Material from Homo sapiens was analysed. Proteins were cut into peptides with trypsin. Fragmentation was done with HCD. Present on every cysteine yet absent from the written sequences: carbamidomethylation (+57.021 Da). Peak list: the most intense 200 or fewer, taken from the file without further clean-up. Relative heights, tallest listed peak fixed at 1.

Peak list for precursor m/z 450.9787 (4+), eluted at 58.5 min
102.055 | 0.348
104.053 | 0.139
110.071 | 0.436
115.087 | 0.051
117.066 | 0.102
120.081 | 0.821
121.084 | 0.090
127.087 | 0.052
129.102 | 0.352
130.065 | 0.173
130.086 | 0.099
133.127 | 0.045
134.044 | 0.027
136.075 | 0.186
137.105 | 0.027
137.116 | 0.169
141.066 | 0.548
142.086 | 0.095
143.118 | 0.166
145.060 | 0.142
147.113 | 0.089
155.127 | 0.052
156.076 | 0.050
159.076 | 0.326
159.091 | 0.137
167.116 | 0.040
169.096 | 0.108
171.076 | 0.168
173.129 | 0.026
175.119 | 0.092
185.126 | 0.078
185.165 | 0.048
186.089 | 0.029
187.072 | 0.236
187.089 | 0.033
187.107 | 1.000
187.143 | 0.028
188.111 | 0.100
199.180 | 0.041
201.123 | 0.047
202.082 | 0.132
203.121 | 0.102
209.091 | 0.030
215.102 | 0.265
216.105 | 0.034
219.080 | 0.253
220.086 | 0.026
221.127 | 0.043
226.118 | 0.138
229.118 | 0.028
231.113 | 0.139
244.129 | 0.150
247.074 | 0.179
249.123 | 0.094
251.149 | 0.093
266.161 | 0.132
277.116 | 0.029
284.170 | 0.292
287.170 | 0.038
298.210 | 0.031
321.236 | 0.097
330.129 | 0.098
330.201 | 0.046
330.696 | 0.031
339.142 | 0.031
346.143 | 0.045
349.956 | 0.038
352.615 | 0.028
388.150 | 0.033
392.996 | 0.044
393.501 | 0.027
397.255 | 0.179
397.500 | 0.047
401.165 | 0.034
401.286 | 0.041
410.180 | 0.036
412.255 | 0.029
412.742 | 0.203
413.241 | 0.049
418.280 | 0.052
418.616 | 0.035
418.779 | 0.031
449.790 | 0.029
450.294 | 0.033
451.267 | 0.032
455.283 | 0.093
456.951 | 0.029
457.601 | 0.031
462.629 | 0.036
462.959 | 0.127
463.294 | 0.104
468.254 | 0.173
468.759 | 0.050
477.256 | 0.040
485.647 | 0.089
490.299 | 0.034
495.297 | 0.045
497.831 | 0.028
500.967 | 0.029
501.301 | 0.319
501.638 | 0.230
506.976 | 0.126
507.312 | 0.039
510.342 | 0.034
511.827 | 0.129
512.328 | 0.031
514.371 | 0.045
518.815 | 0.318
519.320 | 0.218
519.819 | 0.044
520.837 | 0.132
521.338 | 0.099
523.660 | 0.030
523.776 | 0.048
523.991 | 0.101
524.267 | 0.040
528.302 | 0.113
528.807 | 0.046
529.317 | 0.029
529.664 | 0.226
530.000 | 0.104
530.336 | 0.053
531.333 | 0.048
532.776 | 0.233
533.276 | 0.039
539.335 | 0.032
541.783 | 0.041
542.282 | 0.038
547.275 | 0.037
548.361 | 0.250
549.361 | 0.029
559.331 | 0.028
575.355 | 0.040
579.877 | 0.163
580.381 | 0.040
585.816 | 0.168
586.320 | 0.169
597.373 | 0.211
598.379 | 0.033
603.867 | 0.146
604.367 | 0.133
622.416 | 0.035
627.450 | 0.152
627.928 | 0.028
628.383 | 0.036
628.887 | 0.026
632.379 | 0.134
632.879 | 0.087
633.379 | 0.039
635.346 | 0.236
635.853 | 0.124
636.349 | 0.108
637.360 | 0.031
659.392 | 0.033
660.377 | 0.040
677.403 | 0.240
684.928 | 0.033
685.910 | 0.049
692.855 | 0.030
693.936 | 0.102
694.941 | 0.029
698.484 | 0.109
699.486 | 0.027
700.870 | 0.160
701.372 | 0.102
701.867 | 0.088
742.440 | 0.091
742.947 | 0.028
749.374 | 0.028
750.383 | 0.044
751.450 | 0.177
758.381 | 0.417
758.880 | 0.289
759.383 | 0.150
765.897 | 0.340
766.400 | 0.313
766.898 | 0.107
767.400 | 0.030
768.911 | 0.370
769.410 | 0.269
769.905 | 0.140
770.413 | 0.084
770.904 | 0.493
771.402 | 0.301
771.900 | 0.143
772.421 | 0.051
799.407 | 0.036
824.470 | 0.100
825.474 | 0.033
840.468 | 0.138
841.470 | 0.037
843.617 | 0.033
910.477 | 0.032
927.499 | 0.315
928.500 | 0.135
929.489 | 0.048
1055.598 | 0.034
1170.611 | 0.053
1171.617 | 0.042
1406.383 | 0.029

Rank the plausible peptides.
ADVDMVDKSGWSLLHK
Assignment confidence: confident, 99%
Not ruled out: none

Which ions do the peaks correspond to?
m/z 147.113: y1
m/z 284.170: y2
m/z 397.255: y3
m/z 510.342: y4
m/z 597.373: y5
m/z 840.468: y7
m/z 927.499: y8
m/z 1055.598: y9
m/z 528.302: y9²⁺
m/z 1170.611: y10
m/z 585.816: y10²⁺
m/z 635.346: y11²⁺
m/z 700.870: y12²⁺
m/z 758.381: y13²⁺
m/z 187.072: b2
m/z 401.165: b4
m/z 129.102: y1-H2O
m/z 130.086: y1-NH3
m/z 266.161: y2-H2O
m/z 910.477: y8-NH3
m/z 749.374: y13-H2O²⁺
m/z 799.407: y14-NH3²⁺
m/z 159.076: a2
m/z 330.129: internal-DVD
m/z 346.143: internal-VDM
m/z 451.267: internal-SLLH
m/z 104.053: imm. M
m/z 110.071: imm. H
m/z 159.091: imm. W
m/z 528.807: y9²⁺ 13C
m/z 586.320: y10²⁺ 13C
m/z 598.379: y5 13C
m/z 635.853: y11²⁺ 13C
m/z 636.349: y11²⁺ 13C2
m/z 701.372: y12²⁺ 13C
m/z 701.867: y12²⁺ 13C2
m/z 758.880: y13²⁺ 13C
m/z 759.383: y13²⁺ 13C2
m/z 841.470: y7 13C
m/z 928.500: y8 13C
m/z 1171.617: y10 13C

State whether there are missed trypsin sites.
The count is 1, after K8.

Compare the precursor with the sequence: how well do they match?
m/z (calc) = 450.9792; error = -1.1 ppm.